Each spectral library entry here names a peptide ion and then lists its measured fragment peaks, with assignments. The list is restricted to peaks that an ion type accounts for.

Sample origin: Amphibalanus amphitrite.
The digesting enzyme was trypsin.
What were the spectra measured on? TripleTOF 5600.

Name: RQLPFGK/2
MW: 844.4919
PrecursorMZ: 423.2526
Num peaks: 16
147.119 18 y(1)
186.128 24 y(2)-H2O
204.140 78 y(2)
248.163 22 b(4)(2+)
285.175 24 b(2)
351.206 11 y(3)
370.264 44 a(3)
381.231 15 b(3)-NH3
398.249 96 b(3)
414.743 25 parent-NH3(2+)
430.251 12 y(4)-H2O
448.259 47 y(4)
495.298 15 b(4)
614.391 46 a(5)
642.365 100 b(5)
699.397 74 b(6)
Probability correct: 99%